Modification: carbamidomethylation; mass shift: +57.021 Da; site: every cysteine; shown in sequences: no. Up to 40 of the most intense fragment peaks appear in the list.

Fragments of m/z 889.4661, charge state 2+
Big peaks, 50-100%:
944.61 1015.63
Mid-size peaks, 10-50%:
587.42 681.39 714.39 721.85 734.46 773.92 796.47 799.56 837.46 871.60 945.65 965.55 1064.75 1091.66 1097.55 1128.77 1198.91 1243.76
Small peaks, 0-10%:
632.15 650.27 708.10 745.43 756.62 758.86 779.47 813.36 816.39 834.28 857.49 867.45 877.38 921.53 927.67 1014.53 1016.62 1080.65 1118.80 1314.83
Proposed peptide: YGDGAADIAPIFGLNKR, 99%
Elemental formula: C80H124N22O24
Precursor error: +1.0 ppm
From protein: NH(3)-dependent NAD(+) synthetase (nadE, A6QIE0)
Position in protein: 173-189
Measured neutral mass: 1776.918 Da
Residues the ladder does not order: Y1-G2, G4-A5, P10-I11, G13-R17
Matched peaks: 587.42 = y5, 650.27 = b7, 721.85 = y14^2, 734.46 = y6, 745.43 = b8-H2O, 779.47 = y15^2, 816.39 = b9-H2O, 834.28 = b9, 944.61 = y8, 945.65 = y8 isotope, 1015.63 = y9, 1128.77 = y10, 1243.76 = y11, 1314.83 = y12

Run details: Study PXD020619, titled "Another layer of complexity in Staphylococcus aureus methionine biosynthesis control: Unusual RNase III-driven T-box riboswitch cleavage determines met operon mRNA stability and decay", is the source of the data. Biological source: Staphylococcus aureus subsp. aureus str. Newman. enzyme=trypsin. The spectra were recorded with CID fragmentation. The fragment scans are low resolution (about ±0.5 m/z).